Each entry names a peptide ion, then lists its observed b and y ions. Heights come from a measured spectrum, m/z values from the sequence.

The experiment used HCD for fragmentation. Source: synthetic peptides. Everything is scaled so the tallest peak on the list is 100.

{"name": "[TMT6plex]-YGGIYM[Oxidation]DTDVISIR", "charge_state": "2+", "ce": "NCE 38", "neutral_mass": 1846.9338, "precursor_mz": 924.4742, "x": [175.119, 288.203, 375.235, 393.234, 450.255, 488.319, 507.276, 587.388, 620.361, 702.414, 783.424, 803.462, 918.489, 930.459, 1045.486, 1261.561, 1360.629], "y": [56, 10, 15, 40, 19, 9, 41, 100, 53, 16, 30, 49, 9, 4, 2, 4, 1], "annotation": ["y_1", "y_2", "y_3", "b_1", "b_2", "y_4", "b_3", "y_5", "b_4", "y_6", "b_5", "y_7", "y_8", "b_6", "b_7", "b_9", "b_10"]}

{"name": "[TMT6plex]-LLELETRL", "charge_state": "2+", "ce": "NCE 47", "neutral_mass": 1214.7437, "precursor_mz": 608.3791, "x": [132.102, 288.203, 343.254, 389.251, 456.338, 518.293, 542.832, 585.381, 631.377, 698.465, 760.420, 827.508, 873.504], "y": [2, 8, 67, 40, 44, 19, 2, 100, 10, 27, 15, 18, 11], "annotation": ["y_1", "y_2", "b_1", "y_3", "b_2", "y_4", "b_7^2+", "b_3", "y_5", "b_4", "y_6", "b_5", "y_7"]}

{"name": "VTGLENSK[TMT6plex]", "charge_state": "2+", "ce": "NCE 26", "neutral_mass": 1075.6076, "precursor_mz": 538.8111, "x": [201.123, 258.145, 371.229, 376.276, 463.308, 489.277, 500.271, 577.351, 706.393, 876.499], "y": [25, 21, 18, 37, 32, 25, 15, 100, 80, 44], "annotation": ["b_2", "b_3", "b_4", "y_1", "y_2", "y_7^2+", "b_5", "y_3", "y_4", "y_6"]}

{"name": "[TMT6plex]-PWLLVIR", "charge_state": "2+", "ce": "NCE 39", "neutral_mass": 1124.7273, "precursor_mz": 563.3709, "x": [175.119, 288.203, 387.271, 500.355, 513.302, 613.440, 626.386, 739.470, 799.519, 838.539, 951.623], "y": [100, 6, 5, 8, 17, 8, 44, 54, 9, 39, 10], "annotation": ["y_1", "y_2", "y_3", "y_4", "b_2", "y_5", "b_3", "b_4", "y_6", "b_5", "b_6"]}

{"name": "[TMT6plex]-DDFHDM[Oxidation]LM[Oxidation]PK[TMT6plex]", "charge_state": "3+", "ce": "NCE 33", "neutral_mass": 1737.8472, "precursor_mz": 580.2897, "x": [237.168, 310.686, 345.197, 372.679, 376.276, 430.193, 460.224, 473.328, 503.711, 560.253, 607.292, 620.364, 633.770, 640.322, 733.448, 744.351, 859.378], "y": [4, 2, 2, 7, 10, 42, 24, 100, 40, 17, 12, 11, 9, 2, 4, 6, 4], "annotation": ["y_2^2+", "y_3^2+", "b_1", "b_4^2+", "y_1", "b_5^2+", "b_2", "y_2", "b_6^2+", "b_7^2+", "b_3", "y_3", "b_8^2+", "y_8^2+", "y_4", "b_4", "b_5"]}

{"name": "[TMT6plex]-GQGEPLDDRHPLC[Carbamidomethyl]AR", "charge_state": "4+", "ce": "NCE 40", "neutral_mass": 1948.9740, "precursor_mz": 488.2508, "x": [175.119, 246.156, 287.192, 308.665, 377.195, 406.187, 415.250, 450.563, 455.245, 472.272, 512.759, 519.271, 570.272, 599.307, 601.314, 616.324, 626.814, 667.836, 675.341, 753.382, 926.478, 1041.505], "y": [26, 7, 29, 10, 5, 27, 56, 2, 57, 100, 53, 24, 25, 13, 52, 58, 24, 3, 34, 25, 3, 2], "annotation": ["y_1", "y_2", "b_1", "y_5^2+", "y_6^2+", "y_3", "b_2", "y_11^3+", "y_7^2+", "b_3", "y_8^2+", "y_4", "y_9^2+", "b_9^2+", "b_4", "y_5", "y_10^2+", "b_10^2+", "y_11^2+", "y_6", "b_7", "b_8"]}

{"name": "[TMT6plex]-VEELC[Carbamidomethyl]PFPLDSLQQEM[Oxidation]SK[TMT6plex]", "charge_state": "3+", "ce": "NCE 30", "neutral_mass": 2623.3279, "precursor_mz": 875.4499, "x": [329.239, 376.276, 458.281, 463.308, 587.324, 610.343, 700.408, 739.386, 760.895, 860.439, 867.444, 957.491, 995.503, 1104.560, 1108.587, 1195.619, 1310.646, 1314.697, 1429.724, 1516.755, 1520.783, 1629.840], "y": [20, 33, 6, 25, 18, 20, 36, 23, 12, 94, 27, 6, 23, 100, 5, 6, 7, 8, 10, 6, 12, 5], "annotation": ["b_1", "y_1", "b_2", "y_2", "b_3", "y_3", "b_4", "y_4", "y_11^2+", "b_5", "y_5", "b_6", "y_6", "b_7", "y_7", "y_8", "y_9", "b_9", "b_10", "b_11", "y_11", "b_12"]}

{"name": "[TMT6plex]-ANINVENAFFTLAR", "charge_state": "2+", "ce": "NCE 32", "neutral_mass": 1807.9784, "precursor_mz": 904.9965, "x": [175.119, 246.156, 301.207, 359.240, 415.250, 460.288, 470.256, 528.334, 607.356, 642.377, 741.446, 754.425, 825.462, 870.488, 939.505, 984.531, 1055.568, 1068.547, 1167.616, 1202.637, 1281.659, 1349.705, 1394.743, 1450.753, 1508.786, 1563.837, 1634.874], "y": [76, 13, 88, 11, 100, 19, 2, 32, 16, 76, 59, 15, 19, 58, 60, 27, 58, 59, 33, 38, 87, 18, 31, 11, 58, 8, 22], "annotation": ["y_1", "y_2", "b_1", "y_3", "b_2", "y_4", "y_8^2+", "b_3", "y_5", "b_4", "b_5", "y_6", "y_7", "b_6", "y_8", "b_7", "b_8", "y_9", "y_10", "b_9", "y_11", "b_10", "y_12", "b_11", "y_13", "b_12", "b_13"]}

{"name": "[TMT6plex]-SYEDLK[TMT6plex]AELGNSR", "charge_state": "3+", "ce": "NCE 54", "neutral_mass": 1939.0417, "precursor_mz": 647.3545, "x": [175.119, 262.151, 317.202, 376.194, 433.215, 480.266, 546.299, 597.842, 609.308, 633.361, 675.342, 724.335, 746.379, 837.419], "y": [78, 22, 77, 7, 18, 27, 30, 15, 21, 5, 8, 100, 8, 11], "annotation": ["y_1", "y_2", "b_1", "y_3", "y_4", "b_2", "y_5", "b_6^2+", "b_3", "b_7^2+", "y_6", "b_4", "y_7", "b_5"]}

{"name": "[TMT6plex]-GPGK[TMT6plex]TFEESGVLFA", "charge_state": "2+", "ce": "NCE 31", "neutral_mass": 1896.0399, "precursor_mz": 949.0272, "x": [237.123, 287.192, 350.207, 588.345, 652.866, 696.382, 724.893, 774.427, 798.524, 830.969, 904.503, 1175.682, 1304.725, 1391.757, 1448.779, 1547.847], "y": [9, 4, 2, 10, 14, 12, 65, 100, 1, 69, 15, 1, 1, 1, 1, 2], "annotation": ["y_2", "b_1", "y_3", "b_7^2+", "b_8^2+", "b_9^2+", "b_10^2+", "b_11^2+", "b_4", "b_12^2+", "b_13^2+", "b_7", "b_8", "b_9", "b_10", "b_11"]}

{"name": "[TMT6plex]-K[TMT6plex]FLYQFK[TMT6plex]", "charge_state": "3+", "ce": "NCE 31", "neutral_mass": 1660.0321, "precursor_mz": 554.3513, "x": [294.218, 326.205, 367.752, 376.276, 407.737, 424.294, 505.826, 523.344, 569.855, 587.428, 643.389, 651.403, 734.497, 814.466, 847.581, 927.550, 1010.644, 1074.619, 1138.703, 1285.771], "y": [19, 2, 36, 24, 3, 100, 64, 56, 64, 7, 13, 46, 5, 61, 9, 12, 8, 11, 4, 2], "annotation": ["b_1^2+", "y_3^2+", "b_2^2+", "y_1", "y_4^2+", "b_3^2+", "b_4^2+", "y_2", "b_5^2+", "b_1", "b_6^2+", "y_3", "b_2", "y_4", "b_3", "y_5", "b_4", "y_6", "b_5", "b_6"]}